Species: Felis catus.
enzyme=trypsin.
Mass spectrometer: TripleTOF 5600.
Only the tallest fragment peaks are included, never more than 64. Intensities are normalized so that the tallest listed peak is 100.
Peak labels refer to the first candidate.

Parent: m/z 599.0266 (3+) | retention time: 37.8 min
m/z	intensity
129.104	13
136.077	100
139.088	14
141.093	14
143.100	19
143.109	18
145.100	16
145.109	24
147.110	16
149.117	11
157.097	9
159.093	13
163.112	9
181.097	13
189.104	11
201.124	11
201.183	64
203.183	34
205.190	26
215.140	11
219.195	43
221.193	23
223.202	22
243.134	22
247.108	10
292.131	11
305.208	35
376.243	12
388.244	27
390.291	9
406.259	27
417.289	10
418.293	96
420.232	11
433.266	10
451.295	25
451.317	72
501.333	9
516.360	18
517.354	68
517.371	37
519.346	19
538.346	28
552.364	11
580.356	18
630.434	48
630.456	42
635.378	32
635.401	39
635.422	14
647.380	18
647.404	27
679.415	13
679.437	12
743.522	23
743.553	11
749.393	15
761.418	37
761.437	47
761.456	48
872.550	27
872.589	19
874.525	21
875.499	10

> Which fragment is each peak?
  406.259 b1
  451.317 y1
  501.333 b2-H2O
  519.346 b2
  580.356 y2
  647.404 b3
  679.437 y3
  761.437 b4
  874.525 b5

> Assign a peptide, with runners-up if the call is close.
#1 [iTRAQ8plex]-TLQNILEVEK[iTRAQ8plex]: 0.99

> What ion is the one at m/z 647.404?
m/z 647.404 is assigned as b3, that is, the first 3 residues (TLQ), charge 1+.

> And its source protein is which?
Glycolipid transfer protein (GLTP, A0ABI7Y583), residues 69 to 78.

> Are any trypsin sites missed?
None were missed.